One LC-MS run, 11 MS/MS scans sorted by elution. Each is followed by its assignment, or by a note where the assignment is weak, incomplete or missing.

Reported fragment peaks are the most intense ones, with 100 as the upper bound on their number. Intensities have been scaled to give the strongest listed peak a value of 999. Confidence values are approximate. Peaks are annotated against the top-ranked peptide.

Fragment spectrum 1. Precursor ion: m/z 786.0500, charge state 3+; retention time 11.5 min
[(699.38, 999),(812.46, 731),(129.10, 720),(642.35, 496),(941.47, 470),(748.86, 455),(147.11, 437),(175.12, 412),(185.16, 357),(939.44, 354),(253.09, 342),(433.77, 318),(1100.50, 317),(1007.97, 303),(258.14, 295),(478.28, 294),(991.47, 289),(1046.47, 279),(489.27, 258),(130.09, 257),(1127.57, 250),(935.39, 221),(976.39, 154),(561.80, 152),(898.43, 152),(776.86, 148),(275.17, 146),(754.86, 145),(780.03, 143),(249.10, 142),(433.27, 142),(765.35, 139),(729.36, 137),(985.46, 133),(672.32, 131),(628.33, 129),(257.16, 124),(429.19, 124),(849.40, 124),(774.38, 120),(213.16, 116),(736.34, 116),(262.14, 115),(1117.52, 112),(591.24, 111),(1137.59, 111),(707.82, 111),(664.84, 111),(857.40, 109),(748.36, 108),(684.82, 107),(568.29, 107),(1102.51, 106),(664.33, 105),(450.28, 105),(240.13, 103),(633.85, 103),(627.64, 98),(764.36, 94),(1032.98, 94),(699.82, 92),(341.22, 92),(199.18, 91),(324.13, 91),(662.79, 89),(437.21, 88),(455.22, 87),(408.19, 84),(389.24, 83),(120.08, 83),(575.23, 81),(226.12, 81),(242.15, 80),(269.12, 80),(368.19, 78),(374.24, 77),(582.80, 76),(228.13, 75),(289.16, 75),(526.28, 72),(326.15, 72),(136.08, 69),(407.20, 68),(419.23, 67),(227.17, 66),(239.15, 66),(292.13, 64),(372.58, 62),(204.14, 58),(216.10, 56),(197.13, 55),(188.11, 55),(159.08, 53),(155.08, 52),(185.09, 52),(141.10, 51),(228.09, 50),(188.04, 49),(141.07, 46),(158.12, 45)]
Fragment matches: 147.11 (y1 +K), 275.17 (y2 +Q), 374.24 (y3 +V), 642.35 (y6 +PGN), 699.38 (y7 +G), 812.46 (y8 +L), 1127.57 (y11 +GEE), 628.33 (y12++ +K), 729.36 (y14++ +SD), 939.44 (y17++ +YQE), 1007.97 (y18++ +H), 672.32 (y18+++), 213.16 (b2 +VL), 341.22 (b3 +Q), 478.28 (b4 +H), 898.43 (b7 +YQE), 985.46 (b8 +S), 1100.50 (b9 +D), 707.82 (b12++ +KGE), 857.40 (b15++ +ELG), 991.47 (b18++ +PGN), 129.10 (y1-H2O), 130.09 (y1-NH3), 257.16 (y2-H2O), 258.14 (y2-NH3), 849.40 (y16-NH3++), 185.16 (a2), 450.28 (a4), 780.03 (precursor-NH3+++), 155.08 (int(GP)), 228.13 (int(VQ)), 242.15 (int(LQ)), 269.12 (int(PGN)), 292.13 (int(YQ)), 326.15 (int(GPGN)), 368.19 (int(PGNV)), 429.19 (int(QHY)), 136.08 (Y immonium)
Candidates:
1. VLQHYQESDKGEELGPGNVQK isolated at M+1 | 90%
Organism: Homo sapiens

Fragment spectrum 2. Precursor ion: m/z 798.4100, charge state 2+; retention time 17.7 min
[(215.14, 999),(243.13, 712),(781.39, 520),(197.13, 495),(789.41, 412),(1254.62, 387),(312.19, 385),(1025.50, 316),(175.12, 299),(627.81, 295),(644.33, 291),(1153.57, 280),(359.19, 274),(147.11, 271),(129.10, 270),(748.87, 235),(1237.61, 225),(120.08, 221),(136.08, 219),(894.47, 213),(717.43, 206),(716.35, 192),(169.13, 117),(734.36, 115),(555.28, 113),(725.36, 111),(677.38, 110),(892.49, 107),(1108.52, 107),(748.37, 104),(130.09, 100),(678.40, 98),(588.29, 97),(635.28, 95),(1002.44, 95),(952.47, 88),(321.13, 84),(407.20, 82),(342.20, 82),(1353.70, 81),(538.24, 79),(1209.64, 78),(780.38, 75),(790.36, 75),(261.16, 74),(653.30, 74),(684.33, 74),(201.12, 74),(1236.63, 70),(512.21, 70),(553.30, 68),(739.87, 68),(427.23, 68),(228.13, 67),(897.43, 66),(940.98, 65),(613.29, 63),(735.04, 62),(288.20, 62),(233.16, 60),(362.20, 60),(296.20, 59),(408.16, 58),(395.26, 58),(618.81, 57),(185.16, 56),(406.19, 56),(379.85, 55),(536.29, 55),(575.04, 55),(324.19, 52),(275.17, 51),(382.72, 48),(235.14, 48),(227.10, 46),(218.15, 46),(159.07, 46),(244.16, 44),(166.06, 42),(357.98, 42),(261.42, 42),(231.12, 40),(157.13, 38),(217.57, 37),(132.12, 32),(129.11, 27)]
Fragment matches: 147.11 (y1 +K), 359.19 (y3 +PD), 644.33 (y5 +RE), 781.39 (y6 +H), 894.47 (y7 +I), 1025.50 (y8 +M), 1153.57 (y9 +Q), 1254.62 (y10 +T), 627.81 (y10++), 1353.70 (y11 +V), 243.13 (b2 +EL), 342.20 (b3 +V), 952.47 (b8), 1237.61 (b10 +RE), 725.36 (b12++ +PD), 129.10 (y1-H2O), 130.09 (y1-NH3), 1236.63 (y10-H2O), 618.81 (y10-H2O++), 324.19 (b3-H2O), 553.30 (b5-H2O), 684.33 (b6-H2O), 716.35 (b12-H2O++), 215.14 (a2), 1209.64 (a10), 789.41 (precursor-H2O++), 201.12 (int(VT)), 227.10 (int(EP)), 536.29 (int(IHRE))
Candidates:
1. ELVTQMIHREPDK | 99%
Organism: Homo sapiens

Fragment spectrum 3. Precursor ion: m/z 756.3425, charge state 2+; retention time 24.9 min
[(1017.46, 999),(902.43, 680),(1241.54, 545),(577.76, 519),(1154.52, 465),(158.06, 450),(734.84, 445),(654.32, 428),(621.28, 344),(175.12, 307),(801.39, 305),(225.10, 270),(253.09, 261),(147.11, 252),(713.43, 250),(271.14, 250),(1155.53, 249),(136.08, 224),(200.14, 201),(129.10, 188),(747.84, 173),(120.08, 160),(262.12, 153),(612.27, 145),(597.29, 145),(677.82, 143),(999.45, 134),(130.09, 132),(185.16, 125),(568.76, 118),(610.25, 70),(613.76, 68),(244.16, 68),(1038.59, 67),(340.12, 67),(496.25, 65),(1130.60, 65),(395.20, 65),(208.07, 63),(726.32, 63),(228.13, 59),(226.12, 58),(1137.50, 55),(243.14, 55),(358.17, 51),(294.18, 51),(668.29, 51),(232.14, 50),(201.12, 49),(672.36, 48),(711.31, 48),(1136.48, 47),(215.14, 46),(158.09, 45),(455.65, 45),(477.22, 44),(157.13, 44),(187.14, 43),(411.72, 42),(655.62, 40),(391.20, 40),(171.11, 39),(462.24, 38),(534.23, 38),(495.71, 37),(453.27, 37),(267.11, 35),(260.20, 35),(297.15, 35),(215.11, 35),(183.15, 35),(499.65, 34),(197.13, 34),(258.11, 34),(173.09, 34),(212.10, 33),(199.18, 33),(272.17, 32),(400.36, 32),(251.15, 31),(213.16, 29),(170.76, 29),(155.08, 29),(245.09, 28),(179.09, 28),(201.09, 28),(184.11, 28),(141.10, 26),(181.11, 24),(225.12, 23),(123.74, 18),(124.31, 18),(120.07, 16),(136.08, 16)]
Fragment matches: 175.12 (y1 +R), 232.14 (y2 +G), 395.20 (y3 +Y), 496.25 (y4 +T), 597.29 (y5 +T), 654.32 (y6 +G), 801.39 (y7 +F), 902.43 (y8 +T), 1017.46 (y9 +D), 1154.52 (y10 +H), 577.76 (y10++), 1241.54 (y11 +S), 621.28 (y11++), 677.82 (y12++ +I), 158.06 (b1 +(carb)-N), 271.14 (b2 +I), 358.17 (b3 +S), 610.25 (b5 +HD), 158.09 (y1-NH3), 215.11 (y2-NH3), 999.45 (y9-H2O), 1137.50 (y10-NH3), 568.76 (y10-H2O++), 612.27 (y11-H2O++), 477.22 (b4-H2O), 243.14 (a2), 747.84 (precursor-NH3++), 201.12 (int(IS)), 225.10 (int(SH)), 253.09 (int(HD)), 340.12 (int(SHD)), 120.08 (F immonium), 136.08 (Y immonium)
Candidates:
1. (carb)-NISHDTFGTTYGR | 99%
Organism: Homo sapiens

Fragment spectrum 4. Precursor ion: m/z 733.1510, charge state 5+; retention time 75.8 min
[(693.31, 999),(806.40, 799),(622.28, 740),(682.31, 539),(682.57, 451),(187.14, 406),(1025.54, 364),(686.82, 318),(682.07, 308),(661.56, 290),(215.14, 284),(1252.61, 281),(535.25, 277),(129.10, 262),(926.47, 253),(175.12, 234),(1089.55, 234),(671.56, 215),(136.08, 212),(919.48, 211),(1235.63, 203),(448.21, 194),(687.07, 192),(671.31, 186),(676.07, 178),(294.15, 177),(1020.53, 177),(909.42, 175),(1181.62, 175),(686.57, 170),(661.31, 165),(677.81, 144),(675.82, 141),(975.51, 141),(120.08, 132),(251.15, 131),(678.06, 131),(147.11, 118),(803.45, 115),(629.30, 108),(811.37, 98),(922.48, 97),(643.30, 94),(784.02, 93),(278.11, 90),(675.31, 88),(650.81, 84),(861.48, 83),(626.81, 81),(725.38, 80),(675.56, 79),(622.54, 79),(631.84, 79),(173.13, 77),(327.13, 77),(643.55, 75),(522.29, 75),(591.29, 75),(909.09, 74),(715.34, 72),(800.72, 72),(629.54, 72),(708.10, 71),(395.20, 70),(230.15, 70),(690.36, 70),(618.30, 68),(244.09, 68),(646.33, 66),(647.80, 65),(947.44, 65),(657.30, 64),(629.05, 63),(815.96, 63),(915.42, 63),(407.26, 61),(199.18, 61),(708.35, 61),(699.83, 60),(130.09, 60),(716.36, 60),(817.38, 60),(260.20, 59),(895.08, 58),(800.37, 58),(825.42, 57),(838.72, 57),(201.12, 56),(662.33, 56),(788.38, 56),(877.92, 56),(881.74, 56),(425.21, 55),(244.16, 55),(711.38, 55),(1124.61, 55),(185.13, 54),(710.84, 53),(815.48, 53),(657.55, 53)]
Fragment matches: 175.12 (y1 +R), 448.21 (y4 +GTD), 535.25 (y5 +S), 622.28 (y6 +S), 693.31 (y7 +A), 806.40 (y8 +L), 919.48 (y9 +I), 1020.53 (y10 +T), 294.15 (b2 +(carb)-LH), 395.20 (b3 +T), 671.31 (b5 +FE), 877.92 (b14++), 800.37 (b19+++), 675.31 (y7-H2O), 788.38 (y8-H2O), 682.31 (b11-NH3++), 129.10 (a1), 120.08 (F immonium)
Candidates:
1. (carb)-LHTFESHKDEIFQVHWSPHNETILASSGTDR | 90%
Organism: Homo sapiens

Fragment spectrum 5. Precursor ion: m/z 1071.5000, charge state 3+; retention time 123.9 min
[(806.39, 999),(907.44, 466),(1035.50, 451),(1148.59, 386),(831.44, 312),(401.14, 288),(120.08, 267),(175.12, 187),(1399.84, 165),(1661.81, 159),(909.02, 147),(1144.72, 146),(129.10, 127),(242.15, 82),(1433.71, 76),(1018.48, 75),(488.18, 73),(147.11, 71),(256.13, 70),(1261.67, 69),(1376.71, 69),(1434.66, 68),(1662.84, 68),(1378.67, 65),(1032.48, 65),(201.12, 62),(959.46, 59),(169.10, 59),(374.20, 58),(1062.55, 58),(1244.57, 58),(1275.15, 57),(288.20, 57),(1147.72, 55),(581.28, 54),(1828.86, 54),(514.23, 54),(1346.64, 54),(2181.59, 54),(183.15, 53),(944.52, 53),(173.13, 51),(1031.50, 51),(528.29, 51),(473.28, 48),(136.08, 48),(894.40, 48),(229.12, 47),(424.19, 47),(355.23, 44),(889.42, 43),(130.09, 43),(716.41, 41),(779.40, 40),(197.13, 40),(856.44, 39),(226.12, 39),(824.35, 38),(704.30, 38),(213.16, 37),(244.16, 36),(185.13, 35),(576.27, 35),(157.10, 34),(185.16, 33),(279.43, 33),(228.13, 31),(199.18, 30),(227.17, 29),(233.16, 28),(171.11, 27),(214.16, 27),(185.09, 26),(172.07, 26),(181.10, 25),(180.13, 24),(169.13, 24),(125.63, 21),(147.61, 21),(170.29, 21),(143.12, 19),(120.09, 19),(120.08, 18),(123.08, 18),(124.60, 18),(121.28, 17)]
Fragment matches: 175.12 (y1 +R), 581.28 (y4 +FQM), 806.39 (y6 +PQ), 907.44 (y7 +T), 1035.50 (y8 +Q), 1148.59 (y9 +L), 1261.67 (y10 +I), 1376.71 (y11 +D), 1433.71 (y12 +G), 1661.81 (y14 +PM), 1434.66 (y27++), 171.11 (b2 +VA), 889.42 (y7-H2O), 1018.48 (y8-NH3), 143.12 (a2), 157.10 (int(SP-CO)), 169.10 (int(PA)), 172.07 (int(GN)), 173.13 (int(LS-CO)), 185.09 (int(SP)), 199.18 (int(IL-CO)), 201.12 (int(LS)), 214.16 (int(LQ-CO)), 226.12 (int(PQ)), 227.17 (int(IL)), 229.12 (int(DI)), 242.15 (int(LQ)), 256.13 (int(SPA)), 355.23 (int(ILQ)), 514.23 (int(PMGDI)), 120.08 (F immonium)
Candidates:
1. VASSSSGNN(deam)FLSGSPASPMGDILQTPQFQMR | 45%
2. VASSSSGN(deam)NFLSGSPASPMGDILQTPQFQMR | 40%
Positional isomers that this scan does not fully resolve.
Organism: Homo sapiens

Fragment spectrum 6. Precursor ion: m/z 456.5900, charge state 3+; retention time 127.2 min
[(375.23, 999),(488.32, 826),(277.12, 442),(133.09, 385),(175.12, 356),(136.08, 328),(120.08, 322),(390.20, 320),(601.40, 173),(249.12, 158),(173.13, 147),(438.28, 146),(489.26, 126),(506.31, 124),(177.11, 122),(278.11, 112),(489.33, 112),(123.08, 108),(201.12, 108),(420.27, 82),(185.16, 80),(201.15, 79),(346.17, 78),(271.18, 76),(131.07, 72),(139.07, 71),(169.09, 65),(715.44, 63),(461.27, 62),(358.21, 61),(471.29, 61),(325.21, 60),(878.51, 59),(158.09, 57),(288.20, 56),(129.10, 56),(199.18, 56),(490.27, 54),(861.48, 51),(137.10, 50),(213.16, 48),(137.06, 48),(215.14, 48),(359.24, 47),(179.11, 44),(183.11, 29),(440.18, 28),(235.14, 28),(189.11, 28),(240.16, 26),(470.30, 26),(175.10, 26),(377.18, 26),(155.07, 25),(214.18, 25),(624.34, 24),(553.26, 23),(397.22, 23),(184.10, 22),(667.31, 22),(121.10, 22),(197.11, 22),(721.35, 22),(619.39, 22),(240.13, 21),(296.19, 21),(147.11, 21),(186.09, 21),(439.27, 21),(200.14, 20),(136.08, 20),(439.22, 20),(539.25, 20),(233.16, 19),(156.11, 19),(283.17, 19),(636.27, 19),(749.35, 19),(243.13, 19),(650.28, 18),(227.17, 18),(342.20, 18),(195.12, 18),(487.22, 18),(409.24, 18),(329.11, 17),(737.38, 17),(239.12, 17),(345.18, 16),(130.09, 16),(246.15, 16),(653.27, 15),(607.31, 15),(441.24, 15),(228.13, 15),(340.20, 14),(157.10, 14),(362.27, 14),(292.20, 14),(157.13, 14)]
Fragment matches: 175.12 (y1 +R), 288.20 (y2 +L), 375.23 (y3 +S), 488.32 (y4 +L), 601.40 (y5 +L), 715.44 (y6 +N), 878.51 (y7 +Y), 277.12 (b2 +FE), 390.20 (b3 +I), 158.09 (y1-NH3), 271.18 (y2-NH3), 358.21 (y3-NH3), 470.30 (y4-H2O), 471.29 (y4-NH3), 292.20 (y5-H2O++), 861.48 (y7-NH3), 749.35 (b6-NH3), 249.12 (a2), 173.13 (int(LS-CO)), 183.11 (int(LS-H2O)), 185.16 (int(IV-CO)), 199.18 (int(LL-CO)), 200.14 (int(NL-CO)), 201.12 (int(LS)), 213.16 (int(IV)), 215.14 (int(EI-CO)), 227.17 (int(LL)), 228.13 (int(NL)), 243.13 (int(EI)), 278.11 (int(YN)), 342.20 (int(EIV)), 377.18 (int(VYN)), 120.08 (F immonium), 136.08 (Y immonium)
Candidates:
1. FEIVYNLLSLR isolated at M+1 | 90%
Organism: Homo sapiens

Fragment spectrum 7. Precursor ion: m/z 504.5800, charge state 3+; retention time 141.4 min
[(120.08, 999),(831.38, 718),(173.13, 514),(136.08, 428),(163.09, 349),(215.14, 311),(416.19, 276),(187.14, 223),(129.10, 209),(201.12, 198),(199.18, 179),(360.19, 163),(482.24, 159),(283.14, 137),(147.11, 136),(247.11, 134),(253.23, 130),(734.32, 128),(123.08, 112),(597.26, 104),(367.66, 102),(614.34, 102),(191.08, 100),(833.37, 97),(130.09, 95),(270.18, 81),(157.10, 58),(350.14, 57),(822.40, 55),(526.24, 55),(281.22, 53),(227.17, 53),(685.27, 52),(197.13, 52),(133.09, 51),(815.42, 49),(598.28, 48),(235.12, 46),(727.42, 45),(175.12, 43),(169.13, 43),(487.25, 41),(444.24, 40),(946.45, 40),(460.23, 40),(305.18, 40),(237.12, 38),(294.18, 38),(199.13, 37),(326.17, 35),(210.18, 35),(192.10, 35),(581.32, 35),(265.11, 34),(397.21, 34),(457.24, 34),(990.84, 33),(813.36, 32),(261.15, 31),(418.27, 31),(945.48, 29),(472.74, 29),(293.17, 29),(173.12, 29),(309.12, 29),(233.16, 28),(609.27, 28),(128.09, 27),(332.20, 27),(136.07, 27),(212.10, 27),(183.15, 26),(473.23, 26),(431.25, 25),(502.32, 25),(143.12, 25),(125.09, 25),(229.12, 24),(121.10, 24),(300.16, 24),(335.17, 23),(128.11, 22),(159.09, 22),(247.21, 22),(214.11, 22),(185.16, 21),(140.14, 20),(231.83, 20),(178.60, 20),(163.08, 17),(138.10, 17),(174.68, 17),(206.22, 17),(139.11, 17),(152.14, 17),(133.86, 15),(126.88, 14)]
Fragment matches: 147.11 (y1 +K), 335.17 (y3 +GM), 482.24 (y4 +F), 597.26 (y5 +D), 734.32 (y6 +H), 367.66 (y6++), 831.38 (y7 +P), 416.19 (y7++), 472.74 (y8++ +I), 191.08 (b1 +(carb)-F), 129.10 (y1-H2O), 130.09 (y1-NH3), 813.36 (y7-H2O), 163.09 (a1), 187.14 (int(TL-CO)), 197.13 (int(TL-H2O)), 199.18 (int(LI-CO)), 215.14 (int(TL)), 227.17 (int(LI)), 235.12 (int(PH)), 237.12 (int(YT-CO)), 247.11 (int(YT-H2O)), 265.11 (int(YT)), 350.14 (int(PHD)), 685.27 (int(PHDFGM)), 120.08 (F immonium), 136.08 (Y immonium)
Candidates:
1. (carb)-FYTLIPHDFGMK | 99%
Organism: Homo sapiens

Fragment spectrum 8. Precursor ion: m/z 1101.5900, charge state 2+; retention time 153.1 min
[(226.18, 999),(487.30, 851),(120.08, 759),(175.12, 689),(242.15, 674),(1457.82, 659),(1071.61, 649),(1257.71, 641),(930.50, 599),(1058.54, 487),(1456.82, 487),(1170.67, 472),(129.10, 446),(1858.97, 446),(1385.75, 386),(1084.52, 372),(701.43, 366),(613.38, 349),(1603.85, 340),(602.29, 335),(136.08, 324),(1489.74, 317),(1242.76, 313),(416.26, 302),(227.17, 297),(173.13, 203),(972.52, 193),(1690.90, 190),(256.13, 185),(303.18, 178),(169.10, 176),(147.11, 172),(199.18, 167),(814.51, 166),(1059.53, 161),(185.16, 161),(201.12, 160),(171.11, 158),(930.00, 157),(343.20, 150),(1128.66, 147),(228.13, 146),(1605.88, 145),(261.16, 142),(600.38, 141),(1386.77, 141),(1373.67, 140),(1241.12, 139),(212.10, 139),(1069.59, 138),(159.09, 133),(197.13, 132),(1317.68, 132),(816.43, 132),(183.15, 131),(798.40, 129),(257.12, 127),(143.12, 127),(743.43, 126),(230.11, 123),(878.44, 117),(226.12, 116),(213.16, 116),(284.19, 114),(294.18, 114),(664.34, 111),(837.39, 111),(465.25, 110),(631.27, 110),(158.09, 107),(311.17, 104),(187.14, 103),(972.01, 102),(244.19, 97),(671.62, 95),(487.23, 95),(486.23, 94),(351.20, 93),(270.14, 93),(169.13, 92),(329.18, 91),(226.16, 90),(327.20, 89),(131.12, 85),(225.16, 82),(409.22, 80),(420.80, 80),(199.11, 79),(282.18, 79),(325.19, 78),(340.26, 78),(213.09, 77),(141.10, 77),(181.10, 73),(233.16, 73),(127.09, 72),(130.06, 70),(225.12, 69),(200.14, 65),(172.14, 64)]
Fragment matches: 175.12 (y1 +R), 303.18 (y2 +Q), 416.26 (y3 +L), 487.30 (y4 +A), 600.38 (y5 +I), 701.43 (y6 +T), 814.51 (y7 +L), 1071.61 (y9 +QE), 1170.67 (y10 +V), 1257.71 (y11 +S), 1385.75 (y12 +Q), 1456.82 (y13 +A), 1603.85 (y14 +F), 1690.90 (y15 +S), 1858.97 (y17 +PA), 930.00 (y17++), 242.15 (b2 +LQ), 343.20 (b3 +T), 816.43 (b8), 158.09 (y1-NH3), 972.01 (y18-NH3++), 225.12 (b2-NH3), 325.19 (b3-H2O), 798.40 (b8-H2O), 256.13 (int(PAS)), 270.14 (int(TPA)), 602.29 (int(PASFAQ)), 120.08 (F immonium), 930.50 (y17++ isotope), 972.52 (y18-NH3++ isotope), 1457.82 (y13 isotope)
Candidates:
1. LQTPASFAQSVQELTIALQR isolated at M+1 | 90%
Organism: Homo sapiens

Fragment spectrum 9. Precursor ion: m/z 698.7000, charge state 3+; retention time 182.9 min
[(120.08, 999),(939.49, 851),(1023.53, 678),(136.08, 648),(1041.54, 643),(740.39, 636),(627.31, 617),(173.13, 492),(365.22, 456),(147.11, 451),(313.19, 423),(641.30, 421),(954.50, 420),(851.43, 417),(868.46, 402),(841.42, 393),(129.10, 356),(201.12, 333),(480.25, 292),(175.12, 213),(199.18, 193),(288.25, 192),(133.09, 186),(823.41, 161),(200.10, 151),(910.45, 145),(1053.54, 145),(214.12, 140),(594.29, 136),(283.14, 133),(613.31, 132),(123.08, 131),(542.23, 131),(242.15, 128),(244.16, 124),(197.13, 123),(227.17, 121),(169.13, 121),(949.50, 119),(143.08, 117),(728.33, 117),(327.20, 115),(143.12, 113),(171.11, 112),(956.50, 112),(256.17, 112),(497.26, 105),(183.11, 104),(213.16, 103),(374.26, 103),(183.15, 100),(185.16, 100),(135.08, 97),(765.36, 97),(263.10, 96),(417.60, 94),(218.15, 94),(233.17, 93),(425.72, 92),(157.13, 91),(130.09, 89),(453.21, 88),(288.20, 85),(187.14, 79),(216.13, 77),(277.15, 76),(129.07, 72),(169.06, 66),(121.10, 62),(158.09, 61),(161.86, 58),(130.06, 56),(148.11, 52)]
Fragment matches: 147.11 (y1 +K), 218.15 (y2 +A), 365.22 (y3 +F), 183.11 (y3++), 480.25 (y4 +D), 627.31 (y5 +F), 740.39 (y6 +L), 868.46 (y7 +Q), 939.49 (y8 +A), 129.07 (b2 +GA), 542.23 (b5 +EFH), 641.30 (b6 +V), 728.33 (b7 +S), 841.42 (b8 +L), 954.50 (b9 +L), 1041.54 (b10 +S), 129.10 (y1-H2O), 130.09 (y1-NH3), 201.12 (y2-NH3), 851.43 (y7-NH3), 425.72 (y7-H2O++), 823.41 (b8-H2O), 1023.53 (b10-H2O), 613.31 (a6), 199.18 (int(LL-CO)), 200.10 (int(AQ)), 227.17 (int(LL)), 242.15 (int(QL)), 263.10 (int(FD)), 313.19 (int(IAQ)), 120.08 (F immonium)
Candidates:
1. GAEFHVSLLSIAQLFDFAK isolated at M+1 | 90%
Organism: Homo sapiens

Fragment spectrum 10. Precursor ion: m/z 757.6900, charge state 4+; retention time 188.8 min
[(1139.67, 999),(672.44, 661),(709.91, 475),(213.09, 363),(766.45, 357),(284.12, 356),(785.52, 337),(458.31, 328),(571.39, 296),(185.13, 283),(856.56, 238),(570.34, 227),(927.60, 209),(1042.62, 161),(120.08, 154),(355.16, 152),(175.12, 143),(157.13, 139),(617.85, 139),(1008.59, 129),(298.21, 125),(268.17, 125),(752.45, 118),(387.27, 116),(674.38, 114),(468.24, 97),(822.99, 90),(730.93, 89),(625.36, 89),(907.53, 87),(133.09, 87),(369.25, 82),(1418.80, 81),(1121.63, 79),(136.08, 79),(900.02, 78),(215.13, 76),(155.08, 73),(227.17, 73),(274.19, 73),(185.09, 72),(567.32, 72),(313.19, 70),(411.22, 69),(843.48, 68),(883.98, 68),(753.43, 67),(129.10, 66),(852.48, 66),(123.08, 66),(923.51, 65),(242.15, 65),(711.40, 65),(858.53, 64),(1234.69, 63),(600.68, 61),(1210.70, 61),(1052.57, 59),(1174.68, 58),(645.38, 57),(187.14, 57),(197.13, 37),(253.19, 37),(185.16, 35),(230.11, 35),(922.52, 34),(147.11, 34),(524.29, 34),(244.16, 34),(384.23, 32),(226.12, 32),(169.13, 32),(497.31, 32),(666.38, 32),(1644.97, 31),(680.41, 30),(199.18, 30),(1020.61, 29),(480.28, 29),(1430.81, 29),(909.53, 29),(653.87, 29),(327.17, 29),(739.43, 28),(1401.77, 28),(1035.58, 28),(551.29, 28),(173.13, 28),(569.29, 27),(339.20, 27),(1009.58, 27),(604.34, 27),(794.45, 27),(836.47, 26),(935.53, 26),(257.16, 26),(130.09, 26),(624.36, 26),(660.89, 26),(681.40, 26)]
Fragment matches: 175.12 (y1 +R), 274.19 (y2 +V), 387.27 (y3 +L), 458.31 (y4 +A), 571.39 (y5 +L), 672.44 (y6 +T), 785.52 (y7 +L), 856.56 (y8 +A), 927.60 (y9 +A), 1042.62 (y10 +D), 1139.67 (y11 +P), 570.34 (y11++), 1210.70 (y12 +A), 185.13 (b2 +LA), 298.21 (b3 +L), 369.25 (b4 +A), 497.31 (b5 +Q), 625.36 (b6 +Q), 753.43 (b8 +GA), 852.48 (b9 +V), 1008.59 (b10 +R), 645.38 (b13++ +PLA), 1418.80 (b14 +E), 709.91 (b14++), 766.45 (b15++ +L), 1644.97 (b16 +L), 822.99 (b16++), 1121.63 (b23++), 257.16 (y2-NH3), 480.28 (b5-NH3), 1401.77 (b14-NH3), 900.02 (b18-H2O++), 157.13 (a2), 185.09 (int(PD-CO)), 199.18 (int(LL-CO)), 213.09 (int(PD)), 227.17 (int(LL)), 284.12 (int(APD)), 313.19 (int(LAQ)), 355.16 (int(APDA)), 411.22 (int(PLAE)), 468.24 (int(PDAAL)), 569.29 (int(PDAALT))
Candidates:
1. LALAQQGAVRPLAELLATAPDAALTLALVR isolated at M+1 | 90%
Organism: Homo sapiens

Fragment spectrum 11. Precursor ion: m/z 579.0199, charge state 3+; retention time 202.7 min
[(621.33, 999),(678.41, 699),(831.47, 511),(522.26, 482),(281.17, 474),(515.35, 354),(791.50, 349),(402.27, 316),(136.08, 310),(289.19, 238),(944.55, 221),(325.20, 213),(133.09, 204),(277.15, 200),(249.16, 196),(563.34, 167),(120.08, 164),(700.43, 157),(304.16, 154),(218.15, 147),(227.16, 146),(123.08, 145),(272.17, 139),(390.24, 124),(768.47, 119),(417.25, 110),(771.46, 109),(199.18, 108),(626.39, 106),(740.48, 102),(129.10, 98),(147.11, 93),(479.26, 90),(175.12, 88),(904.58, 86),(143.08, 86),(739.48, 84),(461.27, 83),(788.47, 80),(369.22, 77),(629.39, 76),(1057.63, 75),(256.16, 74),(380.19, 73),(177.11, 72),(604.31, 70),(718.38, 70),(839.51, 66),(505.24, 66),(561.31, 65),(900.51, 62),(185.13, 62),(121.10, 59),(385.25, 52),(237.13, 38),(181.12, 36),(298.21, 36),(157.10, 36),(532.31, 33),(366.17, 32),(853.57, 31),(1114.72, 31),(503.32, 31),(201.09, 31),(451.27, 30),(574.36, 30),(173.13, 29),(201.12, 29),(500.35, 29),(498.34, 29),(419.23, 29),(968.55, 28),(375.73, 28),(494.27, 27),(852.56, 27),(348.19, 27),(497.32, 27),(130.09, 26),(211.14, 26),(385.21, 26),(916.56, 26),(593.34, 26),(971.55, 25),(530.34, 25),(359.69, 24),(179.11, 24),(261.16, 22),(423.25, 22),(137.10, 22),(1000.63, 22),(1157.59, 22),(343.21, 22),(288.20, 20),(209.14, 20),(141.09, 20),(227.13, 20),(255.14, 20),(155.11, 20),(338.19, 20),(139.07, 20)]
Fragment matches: 147.11 (y1 +K), 218.15 (y2 +A), 289.19 (y3 +A), 402.27 (y4 +L), 515.35 (y5 +I), 678.41 (y6 +Y), 791.50 (y7 +L), 904.58 (y8 +L), 1114.72 (y10 +PL), 143.08 (b1 +(carb)-V), 256.16 (b2 +L), 385.21 (b3 +E), 522.26 (b4 +H), 621.33 (b5 +V), 718.38 (b6 +P), 359.69 (b6++), 831.47 (b7 +L), 944.55 (b8 +L), 1057.63 (b9 +L), 129.10 (y1-H2O), 130.09 (y1-NH3), 201.12 (y2-NH3), 1000.63 (y9-NH3), 494.27 (a4), 593.34 (a5), 916.56 (a8), 185.13 (int(LA)), 209.14 (int(HV-CO)), 211.14 (int(PL)), 237.13 (int(HV)), 249.16 (int(LY-CO)), 277.15 (int(LY)), 298.21 (int(ILA)), 366.17 (int(EHV)), 380.19 (int(LEH)), 390.24 (int(LLY)), 461.27 (int(YILA)), 479.26 (int(LEHV)), 503.32 (int(LLLY)), 136.08 (Y immonium)
Candidates:
1. (carb)-VLEHVPLLLYILAAK | 99%
Organism: Homo sapiens

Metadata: Origin (species): Homo sapiens. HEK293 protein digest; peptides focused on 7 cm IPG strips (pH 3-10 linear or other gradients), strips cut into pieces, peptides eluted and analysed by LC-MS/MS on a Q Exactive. Protein cleavage by trypsin. These are HCD spectra.